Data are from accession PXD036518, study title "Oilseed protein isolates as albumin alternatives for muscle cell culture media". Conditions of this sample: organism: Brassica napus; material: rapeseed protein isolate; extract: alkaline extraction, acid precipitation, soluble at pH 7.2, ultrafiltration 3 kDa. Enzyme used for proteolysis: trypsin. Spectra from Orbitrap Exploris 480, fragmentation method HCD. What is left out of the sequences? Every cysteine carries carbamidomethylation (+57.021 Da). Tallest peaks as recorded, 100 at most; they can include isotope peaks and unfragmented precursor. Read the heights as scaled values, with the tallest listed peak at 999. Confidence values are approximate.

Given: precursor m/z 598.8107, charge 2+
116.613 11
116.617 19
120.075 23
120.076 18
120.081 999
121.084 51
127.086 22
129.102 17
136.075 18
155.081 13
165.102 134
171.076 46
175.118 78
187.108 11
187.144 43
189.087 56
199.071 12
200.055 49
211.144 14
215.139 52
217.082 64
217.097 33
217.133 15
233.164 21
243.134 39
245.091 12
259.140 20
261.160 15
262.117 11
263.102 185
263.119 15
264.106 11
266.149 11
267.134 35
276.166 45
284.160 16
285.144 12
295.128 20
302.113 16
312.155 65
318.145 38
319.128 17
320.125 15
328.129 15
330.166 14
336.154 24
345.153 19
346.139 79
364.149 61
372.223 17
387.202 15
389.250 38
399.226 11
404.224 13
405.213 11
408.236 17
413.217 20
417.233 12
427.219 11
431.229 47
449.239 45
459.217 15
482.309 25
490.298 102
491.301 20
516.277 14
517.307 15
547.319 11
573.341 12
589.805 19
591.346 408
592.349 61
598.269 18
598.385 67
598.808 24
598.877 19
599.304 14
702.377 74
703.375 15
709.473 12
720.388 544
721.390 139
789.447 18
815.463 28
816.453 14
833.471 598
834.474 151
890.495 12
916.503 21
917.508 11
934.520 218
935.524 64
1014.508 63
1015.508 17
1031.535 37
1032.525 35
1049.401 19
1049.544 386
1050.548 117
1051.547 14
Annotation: 175.118: y1 +R, 276.166: y2 +T, 389.250: y3 +L, 490.298: y4 +T, 591.346: y5 +T, 720.388: y6 +E, 833.471: y7 +L, 934.520: y8 +T, 1049.544: y9 +N[+0.9840], 263.102: b2 +FN[+0.9840], 364.149: b3 +T, 259.140: y2-NH3, 372.223: y3-NH3, 702.377: y6-H2O, 815.463: y7-H2O, 408.236: y7-H2O^2, 916.503: y8-H2O, 1031.535: y9-H2O, 1032.525: y9-NH3, 245.091: b2-H2O, 346.139: b3-H2O, 336.154: a3, 589.805: precursor-H2O^2, 598.808: precursor^2, 187.144: TL-CO internal, 189.087: N[+0.9840]T-CO internal, 199.071: N[+0.9840]T-H2O internal, 215.139: TL internal, 217.082: N[+0.9840]T internal, 243.134: LE internal, 312.155: N[+0.9840]TL-H2O internal, 330.166: N[+0.9840]TL internal, 417.233: TTLT internal, 120.081: imm. F, 121.084: imm. F isotope, 264.106: b2 isotope, 491.301: y4 isotope, 592.349: y5 isotope, 703.375: y6-H2O isotope, 721.390: y6 isotope, 834.474: y7 isotope, 917.508: y8-H2O isotope, 935.524: y8 isotope, 1050.548: y9 isotope, 1051.547: y9 2nd isotope
Rank 1: FN[+0.9840]TLETTLTR
Confidence: confident
Formula: C52H85N13O19 | Monoisotopic mass: 1195.6085 Da | Precursor error: -1.4 ppm | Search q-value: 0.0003 | Order taken from the database: none